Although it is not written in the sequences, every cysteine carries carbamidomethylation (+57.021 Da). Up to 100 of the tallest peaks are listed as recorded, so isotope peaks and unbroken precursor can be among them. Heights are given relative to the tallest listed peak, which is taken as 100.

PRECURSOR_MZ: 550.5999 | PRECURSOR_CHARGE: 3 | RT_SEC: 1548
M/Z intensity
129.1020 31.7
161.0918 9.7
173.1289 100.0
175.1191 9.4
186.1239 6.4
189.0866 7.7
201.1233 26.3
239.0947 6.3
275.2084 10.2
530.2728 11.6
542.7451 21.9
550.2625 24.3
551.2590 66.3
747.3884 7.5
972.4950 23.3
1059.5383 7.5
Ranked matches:
  TVTSSDSPQEVEDKK, probability 90%
Precursor error: -0.8 ppm; Matched intensity: 64%; Backbone bonds with an ion: 5 of 14; Protein's organism: Solanum lycopersicum; Observed mass: 1648.778 Da
Fragment annotation: 129.1020 -> y1-18 | 161.0918 -> int. TS-28 | 173.1289 -> a2 | 189.0866 -> int. TS | 201.1233 -> b2 | 275.2084 -> y2 | 530.2728 -> y9^2+ | 747.3884 -> y6 | 972.4950 -> y8 | 1059.5383 -> y9

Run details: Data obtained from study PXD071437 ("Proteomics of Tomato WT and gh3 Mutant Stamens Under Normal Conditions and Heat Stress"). The sample originates from Solanum lycopersicum. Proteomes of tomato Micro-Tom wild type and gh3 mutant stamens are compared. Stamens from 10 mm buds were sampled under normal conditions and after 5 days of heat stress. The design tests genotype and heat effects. Experimental condition: strain: Micro-Tom; material: stamens from 10 mm floral buds. Proteins were subjected to digestion with trypsin. The instrument used was Q Exactive.